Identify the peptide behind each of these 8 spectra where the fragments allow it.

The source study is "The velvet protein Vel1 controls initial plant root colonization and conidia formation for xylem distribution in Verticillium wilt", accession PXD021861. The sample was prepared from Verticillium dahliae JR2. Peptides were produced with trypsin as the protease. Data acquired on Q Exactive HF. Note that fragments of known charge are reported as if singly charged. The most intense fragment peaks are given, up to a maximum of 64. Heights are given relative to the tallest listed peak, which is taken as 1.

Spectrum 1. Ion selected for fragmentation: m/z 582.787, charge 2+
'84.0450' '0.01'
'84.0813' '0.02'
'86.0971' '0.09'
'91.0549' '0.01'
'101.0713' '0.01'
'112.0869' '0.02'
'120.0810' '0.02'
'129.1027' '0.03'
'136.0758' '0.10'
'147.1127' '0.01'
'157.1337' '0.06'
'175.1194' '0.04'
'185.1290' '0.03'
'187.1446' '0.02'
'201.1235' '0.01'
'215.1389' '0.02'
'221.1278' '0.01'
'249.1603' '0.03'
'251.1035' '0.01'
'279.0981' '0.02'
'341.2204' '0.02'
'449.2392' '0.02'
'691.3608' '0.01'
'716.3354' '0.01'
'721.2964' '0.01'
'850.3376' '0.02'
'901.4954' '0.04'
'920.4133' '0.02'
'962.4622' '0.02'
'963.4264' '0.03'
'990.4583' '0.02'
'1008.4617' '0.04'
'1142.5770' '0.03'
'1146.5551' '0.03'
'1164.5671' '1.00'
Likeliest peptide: AILESYFSGR and a sodium ion in place of a proton (+21.982 Da), position not fixed by the fragments
Reliability: outside chance, 25%
Alternative assignments: none
Labelled peaks:
mz,ion
86.10,imm(L/I)
112.09,imm(R-NH3)
120.08,imm(F)
136.08,imm(Y)
157.13,a2
175.12,y1
185.13,b2
449.24,b4
716.34,y6
850.34,y7-NH3
962.46,a9
963.43,y8-NH3
990.46,b9
1164.57,prec

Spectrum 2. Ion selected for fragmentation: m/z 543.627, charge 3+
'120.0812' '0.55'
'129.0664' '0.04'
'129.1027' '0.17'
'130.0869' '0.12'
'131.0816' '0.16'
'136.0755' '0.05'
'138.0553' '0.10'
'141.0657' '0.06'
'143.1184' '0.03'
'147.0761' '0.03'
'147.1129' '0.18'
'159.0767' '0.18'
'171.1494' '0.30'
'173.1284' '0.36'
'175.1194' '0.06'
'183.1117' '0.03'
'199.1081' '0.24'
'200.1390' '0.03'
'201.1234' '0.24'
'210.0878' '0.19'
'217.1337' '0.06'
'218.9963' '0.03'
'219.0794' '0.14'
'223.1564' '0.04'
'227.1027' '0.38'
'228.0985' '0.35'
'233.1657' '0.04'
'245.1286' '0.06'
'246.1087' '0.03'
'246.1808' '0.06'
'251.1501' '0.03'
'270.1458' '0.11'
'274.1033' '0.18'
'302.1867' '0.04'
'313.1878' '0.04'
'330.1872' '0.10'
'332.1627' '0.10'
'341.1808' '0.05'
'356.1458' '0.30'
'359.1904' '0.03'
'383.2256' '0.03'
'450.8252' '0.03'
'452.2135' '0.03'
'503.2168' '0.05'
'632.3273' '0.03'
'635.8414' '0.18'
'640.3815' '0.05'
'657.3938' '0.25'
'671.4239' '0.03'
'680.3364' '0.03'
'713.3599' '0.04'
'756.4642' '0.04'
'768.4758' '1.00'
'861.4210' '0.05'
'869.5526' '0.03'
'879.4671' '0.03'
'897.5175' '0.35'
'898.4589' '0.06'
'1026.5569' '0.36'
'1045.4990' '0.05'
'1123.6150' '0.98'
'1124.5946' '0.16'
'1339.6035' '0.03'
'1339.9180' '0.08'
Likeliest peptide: ASSLFPEEPARPTVK
Reliability: secure, 99%
Alternative assignments: none
Backbone bonds with an ion: 10 of 14; Cleavage: one end was not made by the enzyme
Labelled peaks:
mz,ion
120.08,imm(F)
129.10,y1-H2O
130.09,y1-NH3
131.08,a2
141.07,b2-H2O
147.11,y1
159.08,b2
173.13,int SL-CO
183.11,int SL-H2O
199.11,int PT
201.12,int SL
217.13,int FP-CO
227.10,int PE
228.10,b3-H2O
245.13,int FP
246.11,b3
246.18,y2
341.18,b4-H2O
356.15,int PEE
359.19,b4
503.22,int FPEE
635.84,y11^2
671.42,y6
680.34,int PEEPAR
768.48,y7
897.52,y8
1026.56,y9
1123.62,y10

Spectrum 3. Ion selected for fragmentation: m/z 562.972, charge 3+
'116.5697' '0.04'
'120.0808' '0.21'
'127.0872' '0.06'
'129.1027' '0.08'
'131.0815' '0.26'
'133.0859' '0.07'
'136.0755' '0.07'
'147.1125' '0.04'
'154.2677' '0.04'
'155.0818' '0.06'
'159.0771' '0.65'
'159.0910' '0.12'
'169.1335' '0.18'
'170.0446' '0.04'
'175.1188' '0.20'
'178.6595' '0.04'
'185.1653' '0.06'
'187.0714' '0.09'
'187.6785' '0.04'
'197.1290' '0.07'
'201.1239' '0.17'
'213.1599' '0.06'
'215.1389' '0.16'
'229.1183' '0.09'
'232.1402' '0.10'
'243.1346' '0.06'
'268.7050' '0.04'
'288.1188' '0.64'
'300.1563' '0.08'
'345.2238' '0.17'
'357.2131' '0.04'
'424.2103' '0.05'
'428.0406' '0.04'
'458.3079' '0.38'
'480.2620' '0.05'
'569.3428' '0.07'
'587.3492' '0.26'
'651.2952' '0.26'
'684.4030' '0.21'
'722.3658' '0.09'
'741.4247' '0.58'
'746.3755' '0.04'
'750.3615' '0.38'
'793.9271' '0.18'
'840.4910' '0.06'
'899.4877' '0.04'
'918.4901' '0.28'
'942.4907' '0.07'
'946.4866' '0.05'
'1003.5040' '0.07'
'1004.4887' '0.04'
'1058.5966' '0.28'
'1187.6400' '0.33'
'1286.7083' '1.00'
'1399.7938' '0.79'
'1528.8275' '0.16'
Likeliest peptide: TGEIVEVPVGPELLGR plus a sodium ion in place of a proton (+21.982 Da), site not determined
Reliability: probable, 90%
Alternative assignments: none
Labelled peaks:
mz,ion
127.09,int GP-CO
131.08,a2
155.08,int GP
159.08,b2
169.13,int VP-CO
175.12,y1
185.17,int IV-CO
187.07,int GE
197.13,int VP
213.16,int IV
215.14,int EI-CO
232.14,y2
243.13,int EI
288.12,b3
300.16,int GEI
345.22,y3
458.31,y4
569.34,y5-H2O
587.35,y5
651.30,b6
684.40,y6
722.37,a7
741.42,y7
750.36,b7
840.49,y8
918.49,a9
946.49,b9
1003.50,b10
1187.64,y11
1286.71,y12
1399.79,y13
1528.83,y14

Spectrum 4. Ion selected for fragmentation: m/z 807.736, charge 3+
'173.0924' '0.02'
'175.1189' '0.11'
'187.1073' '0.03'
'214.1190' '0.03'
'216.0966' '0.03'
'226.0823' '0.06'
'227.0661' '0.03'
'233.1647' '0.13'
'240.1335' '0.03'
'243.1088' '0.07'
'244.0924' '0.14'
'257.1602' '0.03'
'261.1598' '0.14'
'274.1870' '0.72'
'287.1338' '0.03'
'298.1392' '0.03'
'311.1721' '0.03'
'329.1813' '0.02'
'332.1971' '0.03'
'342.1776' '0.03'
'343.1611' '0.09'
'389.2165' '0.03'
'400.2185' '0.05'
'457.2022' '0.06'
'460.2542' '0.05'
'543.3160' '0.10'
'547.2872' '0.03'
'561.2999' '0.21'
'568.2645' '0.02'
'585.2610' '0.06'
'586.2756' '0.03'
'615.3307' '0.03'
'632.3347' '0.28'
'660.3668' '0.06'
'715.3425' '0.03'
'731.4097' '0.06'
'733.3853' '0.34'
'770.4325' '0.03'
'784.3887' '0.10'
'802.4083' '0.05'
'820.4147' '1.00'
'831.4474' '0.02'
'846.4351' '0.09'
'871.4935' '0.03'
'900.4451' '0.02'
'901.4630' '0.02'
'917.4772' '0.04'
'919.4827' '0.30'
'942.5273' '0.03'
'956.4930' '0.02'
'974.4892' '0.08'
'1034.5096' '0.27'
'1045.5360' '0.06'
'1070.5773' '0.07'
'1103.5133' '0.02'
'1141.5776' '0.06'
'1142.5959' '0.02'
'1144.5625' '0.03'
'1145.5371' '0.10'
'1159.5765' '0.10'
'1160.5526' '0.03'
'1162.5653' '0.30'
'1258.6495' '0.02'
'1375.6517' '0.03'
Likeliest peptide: LFASQLADAGAGGVQDVSTATADVR isolated at M+1
Reliability: secure, 99%
Alternative assignments: none
Backbone bonds with an ion: 21 of 24
Labelled peaks:
mz,ion
173.09,int TA
175.12,y1
187.11,int VS
214.12,int GGV
216.10,int SQ
233.16,a2
243.11,int GAGG
244.09,int QD
257.16,y2-NH3
261.16,b2
274.19,y2
287.13,int ASQ
311.17,int SQL-H2O
329.18,int SQL
332.20,b3
342.18,int GGVQ
343.16,int VQD
389.22,y3
400.22,int ASQL
460.25,y4
547.29,b5
561.30,y5
632.33,y6
660.37,b6
715.34,y15-NH3^2
731.41,b7
733.39,y7
802.41,y8-H2O
820.41,y8
846.44,b8
900.45,b9-NH3
901.46,y9-H2O
917.48,b9
919.48,y9
956.49,b10-H2O
974.49,b10
1034.51,y10
1045.54,b11
1141.58,b13-H2O
1144.56,y11-H2O
1145.54,y11-NH3
1159.58,b13
1162.57,y11
1258.65,b14

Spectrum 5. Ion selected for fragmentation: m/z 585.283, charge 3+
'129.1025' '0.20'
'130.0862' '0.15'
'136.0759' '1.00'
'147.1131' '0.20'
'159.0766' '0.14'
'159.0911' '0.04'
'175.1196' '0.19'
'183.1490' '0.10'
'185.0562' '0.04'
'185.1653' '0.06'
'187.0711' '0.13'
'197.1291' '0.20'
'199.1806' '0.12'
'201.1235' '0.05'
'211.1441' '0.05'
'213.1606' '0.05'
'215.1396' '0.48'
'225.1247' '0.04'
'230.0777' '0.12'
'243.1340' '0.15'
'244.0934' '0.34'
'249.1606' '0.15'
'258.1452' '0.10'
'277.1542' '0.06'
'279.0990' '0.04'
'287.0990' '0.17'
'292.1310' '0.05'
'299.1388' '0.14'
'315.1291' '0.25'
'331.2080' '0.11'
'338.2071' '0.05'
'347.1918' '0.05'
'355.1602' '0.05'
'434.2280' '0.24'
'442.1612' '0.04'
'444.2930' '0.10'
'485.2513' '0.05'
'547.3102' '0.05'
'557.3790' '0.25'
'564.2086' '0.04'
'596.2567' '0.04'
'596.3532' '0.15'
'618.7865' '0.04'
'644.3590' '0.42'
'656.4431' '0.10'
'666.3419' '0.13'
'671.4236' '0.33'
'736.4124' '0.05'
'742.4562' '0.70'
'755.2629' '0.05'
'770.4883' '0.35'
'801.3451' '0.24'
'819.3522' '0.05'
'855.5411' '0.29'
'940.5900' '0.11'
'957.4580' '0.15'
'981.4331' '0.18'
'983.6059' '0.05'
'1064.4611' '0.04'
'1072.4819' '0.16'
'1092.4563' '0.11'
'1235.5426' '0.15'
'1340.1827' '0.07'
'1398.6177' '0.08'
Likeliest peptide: ELLYYDYQPLSAEK + a sodium ion in place of a proton (+21.982 Da) (site open)
Reliability: probable, 90%
Alternative assignments: none
Labelled peaks:
mz,ion
129.10,y1-H2O
130.09,y1-NH3
136.08,imm(Y)
147.11,y1
215.14,a2
225.12,b2-H2O
243.13,b2
258.15,y2-H2O
338.21,b3-H2O
347.19,y3
434.23,y4
547.31,y5
644.36,y6
801.35,b6-H2O
819.35,b6
1072.48,y9
1092.46,b8-H2O
1235.54,y10
1398.62,y11

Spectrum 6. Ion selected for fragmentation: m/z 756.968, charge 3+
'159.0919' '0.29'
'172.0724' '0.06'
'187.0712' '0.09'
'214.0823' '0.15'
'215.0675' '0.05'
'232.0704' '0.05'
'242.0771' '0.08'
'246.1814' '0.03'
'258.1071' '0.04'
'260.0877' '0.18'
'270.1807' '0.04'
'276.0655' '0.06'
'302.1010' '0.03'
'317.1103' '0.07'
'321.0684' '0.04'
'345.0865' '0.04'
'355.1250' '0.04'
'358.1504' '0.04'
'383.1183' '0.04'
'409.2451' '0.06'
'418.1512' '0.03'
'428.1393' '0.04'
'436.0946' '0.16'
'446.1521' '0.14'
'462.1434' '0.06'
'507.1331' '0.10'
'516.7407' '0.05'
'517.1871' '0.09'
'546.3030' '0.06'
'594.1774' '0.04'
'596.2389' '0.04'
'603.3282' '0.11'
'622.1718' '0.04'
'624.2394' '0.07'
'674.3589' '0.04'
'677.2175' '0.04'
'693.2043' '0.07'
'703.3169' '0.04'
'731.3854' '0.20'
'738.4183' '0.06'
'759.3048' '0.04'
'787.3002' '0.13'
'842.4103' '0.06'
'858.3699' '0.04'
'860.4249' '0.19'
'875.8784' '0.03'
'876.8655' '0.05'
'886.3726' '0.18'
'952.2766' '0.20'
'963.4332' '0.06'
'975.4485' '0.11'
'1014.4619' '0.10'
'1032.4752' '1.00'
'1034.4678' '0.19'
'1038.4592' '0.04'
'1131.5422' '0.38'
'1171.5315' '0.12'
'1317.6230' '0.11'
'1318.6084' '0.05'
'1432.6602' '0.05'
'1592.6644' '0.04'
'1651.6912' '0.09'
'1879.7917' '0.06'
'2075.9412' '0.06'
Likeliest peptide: [Carbamidomethyl]-SDGEAC[Carbamidomethyl]C[Carbamidomethyl]DWVGDEGAGHYVK
Reliability: favoured, 70%
Alternative assignments: none
Labelled peaks:
mz,ion
159.09,imm(W)
187.07,int GE
242.08,b2-H2O
246.18,y2
258.11,int GEA
260.09,b2
276.07,int C[Carbamidomethyl]D
302.10,int DGE
317.11,b3
321.07,int C[Carbamidomethyl]C[Carbamidomethyl]
358.15,int GHY
409.25,y3
428.14,b4-H2O
436.09,int C[Carbamidomethyl]C[Carbamidomethyl]D
446.15,b4
462.14,int C[Carbamidomethyl]DW
507.13,int AC[Carbamidomethyl]C[Carbamidomethyl]D
516.74,y10^2
517.19,b5
546.30,y4
603.33,y5
622.17,int C[Carbamidomethyl]C[Carbamidomethyl]DW
674.36,y6
677.22,b6
731.39,y7
842.41,y8-H2O
860.42,y8
876.87,y15^2
952.28,b8
975.45,y9
1014.46,y10-H2O
1032.48,y10
1131.54,y11
1317.62,y12
1432.66,y13

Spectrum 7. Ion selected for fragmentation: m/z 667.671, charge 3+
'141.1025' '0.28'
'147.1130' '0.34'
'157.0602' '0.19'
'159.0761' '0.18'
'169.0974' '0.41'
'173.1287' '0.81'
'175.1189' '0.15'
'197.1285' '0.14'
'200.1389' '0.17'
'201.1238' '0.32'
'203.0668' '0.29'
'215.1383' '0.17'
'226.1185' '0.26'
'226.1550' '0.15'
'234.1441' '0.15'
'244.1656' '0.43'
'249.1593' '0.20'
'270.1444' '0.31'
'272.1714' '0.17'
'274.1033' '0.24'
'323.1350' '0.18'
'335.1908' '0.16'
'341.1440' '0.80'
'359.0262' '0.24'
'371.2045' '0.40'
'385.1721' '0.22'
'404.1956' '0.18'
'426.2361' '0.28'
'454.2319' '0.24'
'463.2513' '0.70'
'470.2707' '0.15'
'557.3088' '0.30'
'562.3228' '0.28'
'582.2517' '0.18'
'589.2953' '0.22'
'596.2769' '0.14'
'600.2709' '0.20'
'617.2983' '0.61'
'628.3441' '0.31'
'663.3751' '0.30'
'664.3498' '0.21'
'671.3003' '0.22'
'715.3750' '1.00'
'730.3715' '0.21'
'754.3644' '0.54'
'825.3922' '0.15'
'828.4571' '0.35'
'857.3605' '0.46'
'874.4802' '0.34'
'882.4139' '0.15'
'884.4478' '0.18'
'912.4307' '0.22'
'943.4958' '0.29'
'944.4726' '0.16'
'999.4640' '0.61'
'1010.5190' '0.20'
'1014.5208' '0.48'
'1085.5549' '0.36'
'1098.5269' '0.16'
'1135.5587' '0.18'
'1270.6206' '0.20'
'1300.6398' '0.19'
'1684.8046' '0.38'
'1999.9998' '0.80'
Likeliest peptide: SDLPATNGSAAADLSASVHSK isolated at M+2
Reliability: favoured, 80%
Alternative assignments: SDLPATN[Deamidated]GSAAADLSASVHSK isolated at M+1 (outside chance, 10%)
Labelled peaks (first sequence):
mz,ion
147.11,y1
203.07,b2
234.14,y2
270.14,int PAT
371.20,y3
470.27,y4
557.31,y5
628.34,y6
715.38,y7
828.46,y8
943.50,y9
1014.52,y10
1085.55,y11
1300.64,y14

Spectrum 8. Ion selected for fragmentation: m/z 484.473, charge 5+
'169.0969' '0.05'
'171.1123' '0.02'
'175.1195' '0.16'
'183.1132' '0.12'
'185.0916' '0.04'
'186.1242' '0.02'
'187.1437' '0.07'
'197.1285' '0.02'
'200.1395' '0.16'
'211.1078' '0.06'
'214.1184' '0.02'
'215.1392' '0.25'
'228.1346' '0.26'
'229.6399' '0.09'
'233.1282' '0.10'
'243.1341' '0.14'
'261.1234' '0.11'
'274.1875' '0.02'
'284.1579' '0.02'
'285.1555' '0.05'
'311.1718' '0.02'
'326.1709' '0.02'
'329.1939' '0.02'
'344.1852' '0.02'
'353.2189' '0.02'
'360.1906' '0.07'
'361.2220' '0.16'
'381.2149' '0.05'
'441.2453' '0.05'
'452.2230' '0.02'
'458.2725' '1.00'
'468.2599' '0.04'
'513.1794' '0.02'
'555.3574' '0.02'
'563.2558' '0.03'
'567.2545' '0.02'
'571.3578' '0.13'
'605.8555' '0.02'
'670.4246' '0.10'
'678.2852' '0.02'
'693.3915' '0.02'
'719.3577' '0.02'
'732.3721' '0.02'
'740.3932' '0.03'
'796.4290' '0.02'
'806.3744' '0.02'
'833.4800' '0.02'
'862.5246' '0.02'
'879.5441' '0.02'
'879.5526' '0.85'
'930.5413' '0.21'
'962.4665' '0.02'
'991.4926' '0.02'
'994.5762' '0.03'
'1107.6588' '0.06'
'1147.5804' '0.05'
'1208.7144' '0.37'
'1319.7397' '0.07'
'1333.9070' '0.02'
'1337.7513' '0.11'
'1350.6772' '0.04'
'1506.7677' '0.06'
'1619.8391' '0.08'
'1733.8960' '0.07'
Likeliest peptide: INLGVGAYRDDKGKPYVLPSVR isolated at M+1
Reliability: probable, 90%
Alternative assignments: none
Backbone bonds with an ion: 8 of 21
Labelled peaks:
mz,ion
171.11,int LG
175.12,y1
185.09,int PS
186.12,int KG
200.14,a2
211.11,b2-NH3
214.12,int GVG
228.13,b2
229.64,y4^2
233.13,int PY-CO
261.12,int PY
274.19,y2
285.16,int NLG
360.19,int PYV
361.22,y3
381.21,b4-NH3
441.25,y4-NH3
458.27,y4
571.36,y5
670.42,y6
930.54,y8